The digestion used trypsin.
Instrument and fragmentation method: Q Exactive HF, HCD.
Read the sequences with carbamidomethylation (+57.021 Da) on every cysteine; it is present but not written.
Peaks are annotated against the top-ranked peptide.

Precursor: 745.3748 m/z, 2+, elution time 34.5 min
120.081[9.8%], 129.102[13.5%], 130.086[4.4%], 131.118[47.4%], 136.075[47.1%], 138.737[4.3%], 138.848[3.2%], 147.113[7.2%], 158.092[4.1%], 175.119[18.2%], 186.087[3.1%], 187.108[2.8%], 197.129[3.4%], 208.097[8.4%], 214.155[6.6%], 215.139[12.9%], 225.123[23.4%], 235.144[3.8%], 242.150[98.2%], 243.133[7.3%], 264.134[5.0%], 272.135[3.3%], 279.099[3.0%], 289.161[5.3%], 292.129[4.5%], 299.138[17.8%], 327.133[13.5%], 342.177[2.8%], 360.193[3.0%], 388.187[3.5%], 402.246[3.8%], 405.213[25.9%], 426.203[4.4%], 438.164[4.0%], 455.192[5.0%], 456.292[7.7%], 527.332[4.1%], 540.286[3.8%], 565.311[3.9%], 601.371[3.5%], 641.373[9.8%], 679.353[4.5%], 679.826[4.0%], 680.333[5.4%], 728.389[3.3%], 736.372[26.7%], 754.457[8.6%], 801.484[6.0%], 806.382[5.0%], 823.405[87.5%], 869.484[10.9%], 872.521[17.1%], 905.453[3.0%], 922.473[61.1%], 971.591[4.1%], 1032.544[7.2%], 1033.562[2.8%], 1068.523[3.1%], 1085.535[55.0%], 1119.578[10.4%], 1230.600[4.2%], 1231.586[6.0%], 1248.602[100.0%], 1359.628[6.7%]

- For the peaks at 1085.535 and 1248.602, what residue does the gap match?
  The gap equals 163.067 and corresponds to tyrosine (Y), which has a residue mass of 163.063.

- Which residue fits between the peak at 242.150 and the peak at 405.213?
  The distance between the peaks is 163.063, which fits the residue mass of tyrosine (Y), 163.063.

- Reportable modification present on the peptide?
  None.

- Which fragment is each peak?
  175.12 -> y1 +R; 289.16 -> y2 +N; 402.25 -> y3 +L; 565.31 -> y4 +Y; 679.35 -> y5 +N; 736.37 -> y6 +G; 823.41 -> y7 +S; 922.47 -> y8 +V; 1085.54 -> y9 +Y; 1248.60 -> y10 +Y; 242.15 -> b2 +LQ; 405.21 -> b3 +Y; 158.09 -> y1-NH3; 272.14 -> y2-NH3; 806.38 -> y7-NH3; 905.45 -> y8-NH3; 1230.60 -> y10-H2O; 1359.63 -> y11-NH3; 679.83 -> y11-H2O(2+); 225.12 -> b2-NH3; 388.19 -> b3-NH3; 214.16 -> a2; 187.11 -> int VS; 264.13 -> int QY-CO; 292.13 -> int QY; 299.14 -> int YY-CO; 327.13 -> int YY; 426.20 -> int YYV; 455.19 -> int QYY; 136.08 -> immonium Y; 680.33 -> y11-H2O(2+) isotope

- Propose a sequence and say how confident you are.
  * LQYYVSGNYLNR: secure